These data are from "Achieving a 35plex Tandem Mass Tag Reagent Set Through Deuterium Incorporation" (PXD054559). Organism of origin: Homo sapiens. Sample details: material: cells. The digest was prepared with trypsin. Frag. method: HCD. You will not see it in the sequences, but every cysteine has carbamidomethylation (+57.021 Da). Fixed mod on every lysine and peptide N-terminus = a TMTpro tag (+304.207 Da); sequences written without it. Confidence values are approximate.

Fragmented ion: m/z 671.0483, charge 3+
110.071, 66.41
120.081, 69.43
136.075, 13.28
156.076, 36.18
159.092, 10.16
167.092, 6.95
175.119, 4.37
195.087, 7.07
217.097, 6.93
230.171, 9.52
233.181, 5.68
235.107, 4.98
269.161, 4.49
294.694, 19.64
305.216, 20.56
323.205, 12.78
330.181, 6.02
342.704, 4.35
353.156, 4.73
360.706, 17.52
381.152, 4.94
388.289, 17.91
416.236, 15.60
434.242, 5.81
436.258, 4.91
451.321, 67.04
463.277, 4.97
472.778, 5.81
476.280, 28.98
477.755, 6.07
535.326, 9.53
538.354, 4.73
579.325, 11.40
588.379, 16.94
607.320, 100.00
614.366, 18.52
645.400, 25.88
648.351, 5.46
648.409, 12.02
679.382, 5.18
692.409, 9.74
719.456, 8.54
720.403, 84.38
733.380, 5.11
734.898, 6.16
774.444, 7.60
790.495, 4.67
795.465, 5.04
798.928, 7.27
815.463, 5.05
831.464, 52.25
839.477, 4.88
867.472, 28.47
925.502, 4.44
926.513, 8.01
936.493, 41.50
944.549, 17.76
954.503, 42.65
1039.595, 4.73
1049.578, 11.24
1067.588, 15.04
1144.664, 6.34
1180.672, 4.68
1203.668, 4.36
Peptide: GNMLFSLIGEGHK, probability 99%
Elemental formula: C78[13C]14H149N19[15N]4O24S | Calculated mass: 2010.1218 Da | Precursor error: +0.6 ppm | Bonds covered: 11 of 12 | Neutral mass: 2010.123 Da | Residues the ladder does not order: G1-N2
Annotated peaks: 451.321 -> y1, 588.379 -> y2, 294.694 -> y2 2+, 645.400 -> y3, 323.205 -> y3 2+, 774.444 -> y4, 831.464 -> y5, 416.236 -> y5 2+, 944.549 -> y6, 472.778 -> y6 2+, 1144.664 -> y8, 476.280 -> b2, 607.320 -> b3, 720.403 -> b4, 867.472 -> b5, 954.503 -> b6, 1067.588 -> b7, 1180.672 -> b8, 936.493 -> b6-H2O, 1049.578 -> b7-H2O, 579.325 -> a3, 692.409 -> a4, 839.477 -> a5, 926.513 -> a6, 1039.595 -> a7, 167.092 -> int GH-CO, 195.087 -> int GH, 217.097 -> int FS-H2O, 235.107 -> int FS, 381.152 -> int GEGH, 110.071 -> Imm-H, 120.081 -> Imm-F, 305.216 -> whole tag